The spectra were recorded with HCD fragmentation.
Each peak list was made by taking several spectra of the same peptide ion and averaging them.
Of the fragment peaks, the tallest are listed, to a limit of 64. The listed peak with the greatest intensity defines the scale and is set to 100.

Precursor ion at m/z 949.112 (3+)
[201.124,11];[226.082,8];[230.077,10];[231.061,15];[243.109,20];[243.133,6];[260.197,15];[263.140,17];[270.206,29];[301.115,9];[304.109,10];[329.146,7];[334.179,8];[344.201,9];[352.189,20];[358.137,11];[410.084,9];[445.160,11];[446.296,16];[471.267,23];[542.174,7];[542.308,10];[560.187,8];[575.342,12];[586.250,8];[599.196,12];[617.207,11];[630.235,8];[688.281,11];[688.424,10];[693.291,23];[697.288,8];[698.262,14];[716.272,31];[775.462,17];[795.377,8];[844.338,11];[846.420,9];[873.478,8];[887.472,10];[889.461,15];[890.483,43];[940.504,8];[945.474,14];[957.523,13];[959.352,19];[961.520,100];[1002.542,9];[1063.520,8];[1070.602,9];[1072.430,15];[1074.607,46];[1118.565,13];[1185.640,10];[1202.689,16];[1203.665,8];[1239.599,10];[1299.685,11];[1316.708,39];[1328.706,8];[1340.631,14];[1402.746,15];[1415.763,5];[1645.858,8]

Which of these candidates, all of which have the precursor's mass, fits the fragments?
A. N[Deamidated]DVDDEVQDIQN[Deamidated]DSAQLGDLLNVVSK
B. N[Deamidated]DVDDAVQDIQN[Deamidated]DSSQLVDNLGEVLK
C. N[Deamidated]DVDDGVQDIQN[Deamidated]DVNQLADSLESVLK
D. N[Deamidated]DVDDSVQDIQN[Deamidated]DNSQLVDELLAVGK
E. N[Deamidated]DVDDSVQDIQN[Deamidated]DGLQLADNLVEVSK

The answer is C.

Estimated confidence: high, 98%
What each peak is: 260.197: y2+ | 446.296: y4+ | 575.342: y5+ | 688.424: y6+ | 775.462: y7+ | 890.483: y8+ | 961.520: y9+ | 1074.607: y10+ | 1202.689: y11+ | 1316.708: y12+ | 1415.763: y13+ | 1645.858: y15+ | 887.472: y16++ | 231.061: b2+ | 445.160: b4+ | 560.187: b5+ | 617.207: b6+ | 716.272: b7+ | 844.338: b8+ | 959.352: b9+ | 1072.430: b10+ | 873.478: y8-NH3+ | 1185.640: y11-NH3+ | 1299.685: y12-NH3+ | 542.174: b5-H2O+ | 599.196: b6-H2O+ | 698.262: b7-H2O+ | 688.281: a7+ | 201.124: internal SL | 243.109: internal NQ | 243.133: internal LE | 329.146: internal DVN